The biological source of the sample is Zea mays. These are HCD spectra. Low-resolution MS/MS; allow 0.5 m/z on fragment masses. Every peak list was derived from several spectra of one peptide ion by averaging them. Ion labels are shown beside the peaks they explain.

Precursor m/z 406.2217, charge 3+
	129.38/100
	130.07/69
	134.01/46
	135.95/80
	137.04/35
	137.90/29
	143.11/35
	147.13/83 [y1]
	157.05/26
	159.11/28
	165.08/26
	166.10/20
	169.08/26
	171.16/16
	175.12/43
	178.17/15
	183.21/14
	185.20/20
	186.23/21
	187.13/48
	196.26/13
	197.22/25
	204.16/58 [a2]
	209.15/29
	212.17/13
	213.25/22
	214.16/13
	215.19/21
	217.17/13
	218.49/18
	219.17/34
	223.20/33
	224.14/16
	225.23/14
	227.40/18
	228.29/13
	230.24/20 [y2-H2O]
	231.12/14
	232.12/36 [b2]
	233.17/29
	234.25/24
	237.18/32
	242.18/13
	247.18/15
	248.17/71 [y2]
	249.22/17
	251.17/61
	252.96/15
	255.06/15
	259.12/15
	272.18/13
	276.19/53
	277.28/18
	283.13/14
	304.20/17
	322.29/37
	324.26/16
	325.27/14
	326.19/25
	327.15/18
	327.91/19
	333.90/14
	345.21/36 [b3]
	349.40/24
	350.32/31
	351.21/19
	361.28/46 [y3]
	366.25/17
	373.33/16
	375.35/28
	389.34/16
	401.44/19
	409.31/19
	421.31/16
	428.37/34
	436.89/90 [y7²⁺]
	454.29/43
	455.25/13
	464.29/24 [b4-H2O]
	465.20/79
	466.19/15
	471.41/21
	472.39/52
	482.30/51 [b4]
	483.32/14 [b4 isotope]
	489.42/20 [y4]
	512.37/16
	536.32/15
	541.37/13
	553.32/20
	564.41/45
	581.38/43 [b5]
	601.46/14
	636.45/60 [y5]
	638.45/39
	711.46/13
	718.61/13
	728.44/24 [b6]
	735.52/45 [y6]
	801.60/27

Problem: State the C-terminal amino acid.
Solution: Lysine, symbol K.

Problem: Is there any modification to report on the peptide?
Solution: Yes, the peptide has carbamidomethylation on C1.

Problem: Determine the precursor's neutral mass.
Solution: Computed: 1215.643 Da. Method: (m/z − 1.00728) × 3.

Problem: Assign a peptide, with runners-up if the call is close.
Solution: C[+57.0215]ALHVFQLTK
Confidence: 99%

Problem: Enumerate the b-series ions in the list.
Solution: b2, b3, b4, b5 and b6.

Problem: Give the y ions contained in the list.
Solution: y1, y2, y3, y4, y5, y6 and y7.

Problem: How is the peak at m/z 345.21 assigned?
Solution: At m/z 345.21: b3, corresponding to the first 3 residues (CAL), charge 1+.